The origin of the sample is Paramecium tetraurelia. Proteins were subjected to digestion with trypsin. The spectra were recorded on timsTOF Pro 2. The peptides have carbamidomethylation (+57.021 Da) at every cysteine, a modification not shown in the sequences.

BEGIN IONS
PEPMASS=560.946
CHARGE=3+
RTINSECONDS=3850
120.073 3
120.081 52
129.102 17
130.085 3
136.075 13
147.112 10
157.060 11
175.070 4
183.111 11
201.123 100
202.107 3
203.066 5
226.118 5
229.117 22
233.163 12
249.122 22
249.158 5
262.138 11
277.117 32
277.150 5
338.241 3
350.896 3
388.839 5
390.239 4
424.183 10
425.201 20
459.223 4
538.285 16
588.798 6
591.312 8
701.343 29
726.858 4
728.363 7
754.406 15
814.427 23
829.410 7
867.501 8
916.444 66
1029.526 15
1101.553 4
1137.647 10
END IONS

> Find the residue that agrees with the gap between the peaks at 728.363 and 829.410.
For a gap of 101.047, the match is threonine (T), with residue mass 101.048.

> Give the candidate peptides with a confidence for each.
{"DLFEFISTHNTQTK": "99%"}

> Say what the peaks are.
120.081 immonium F, 129.102 y1-H2O, 130.085 y1-NH3, 147.112 y1, 201.123 a2, 229.117 b2, 249.122 internal-FE-CO, 277.117 internal-FE, 424.183 internal-FEF, 588.798 y10++, 591.312 y5, 726.858 y12++, 728.363 y6, 829.410 y7, 916.444 y8, 1029.526 y9

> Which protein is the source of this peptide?
FPL domain-containing protein (GSPATT00027530001, A0EIR0), residues 330 to 343.

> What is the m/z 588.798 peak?
m/z 588.798 is assigned as y10++, that is, the last 10 residues (FISTHNTQTK), charge 2+.

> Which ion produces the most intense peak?
It is a2 at m/z 201.123: the first 2 residues (DL), charge 1+, minus CO.

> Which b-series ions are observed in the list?
b2.